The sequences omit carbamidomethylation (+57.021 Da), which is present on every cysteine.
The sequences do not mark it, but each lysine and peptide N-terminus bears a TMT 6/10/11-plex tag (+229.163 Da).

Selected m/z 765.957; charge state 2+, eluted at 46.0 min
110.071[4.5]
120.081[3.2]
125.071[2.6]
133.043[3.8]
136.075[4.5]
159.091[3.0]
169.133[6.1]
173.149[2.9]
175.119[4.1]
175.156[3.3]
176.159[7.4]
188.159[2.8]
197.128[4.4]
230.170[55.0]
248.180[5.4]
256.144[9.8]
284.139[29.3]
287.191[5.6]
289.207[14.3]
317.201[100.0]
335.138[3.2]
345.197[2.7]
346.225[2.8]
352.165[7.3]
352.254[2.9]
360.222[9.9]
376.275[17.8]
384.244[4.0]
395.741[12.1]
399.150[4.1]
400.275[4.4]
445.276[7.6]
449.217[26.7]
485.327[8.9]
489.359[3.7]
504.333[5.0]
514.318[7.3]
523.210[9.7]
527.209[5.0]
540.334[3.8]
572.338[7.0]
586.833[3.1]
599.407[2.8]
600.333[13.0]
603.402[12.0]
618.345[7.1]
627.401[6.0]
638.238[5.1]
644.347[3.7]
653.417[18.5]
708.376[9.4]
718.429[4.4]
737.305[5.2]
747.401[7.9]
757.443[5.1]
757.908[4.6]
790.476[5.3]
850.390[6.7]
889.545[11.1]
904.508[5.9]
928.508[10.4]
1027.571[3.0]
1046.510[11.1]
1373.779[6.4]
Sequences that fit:
- GLNIWDVQK (very high)
PTMs: only the fixed ones | Elemental formula: C65[13C]8H117N15[15N]2O18 | Intensity explained: 25% | Bonds covered: 8 of 8 | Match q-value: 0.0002 | Protein match: Leucine-binding protein domain-containing protein (DQK91_05260, A0A6P1ZKE0) | Protein positions: 401-409 | Protein's organism: Oceanidesulfovibrio marinus | Measured neutral mass: 1529.899 Da
Ions assigned: intact tag at 230.170 | y1 at 376.275 | y3 at 603.402 | b6 at 928.508 | b3 at 514.318 | b4 at 627.401 | y5 at 904.508 | b1 at 287.191 | precursor-NH3^2 at 757.443 | y2 at 504.333 | b2 at 400.275 | y4 at 718.429 | W immonium at 159.091 | b7 at 1027.571 | a4 at 599.407

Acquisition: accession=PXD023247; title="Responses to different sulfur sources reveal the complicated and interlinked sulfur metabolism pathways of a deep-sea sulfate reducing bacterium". This sample is of Oceanidesulfovibrio marinus origin. Sample conditions: run type: fraction series; strain: CS1; material: cells. Enzyme: trypsin. The instrument was Q Exactive Plus, and the fragmentation method was HCD.